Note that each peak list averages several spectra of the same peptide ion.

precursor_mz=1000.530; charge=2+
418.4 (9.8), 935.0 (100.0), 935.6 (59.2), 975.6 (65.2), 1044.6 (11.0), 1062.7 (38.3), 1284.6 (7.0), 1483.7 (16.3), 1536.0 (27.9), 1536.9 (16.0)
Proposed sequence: [+304.2054]-LVSIEESPDGGFIGYL
ID confidence: 90%
Lower-ranked matches: -
Theoretical neutral mass: 1999.0457 Da
Bond coverage: 5 of 15
Organism: Arabidopsis thaliana
Order taken from the database: S3-E6, P8-F12, I13-L16
What each peak is:
* 418.4 = b1
* 975.6 = b6
* 1044.6 = b7-H2O
* 1062.7 = b7
* 1483.7 = y14
* 1536.0 = b12
* 1536.9 = b12 13C

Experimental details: Organism(s): Arabidopsis thaliana. Fragmentation was done with CID. Fragment m/z values are accurate only to about 0.5.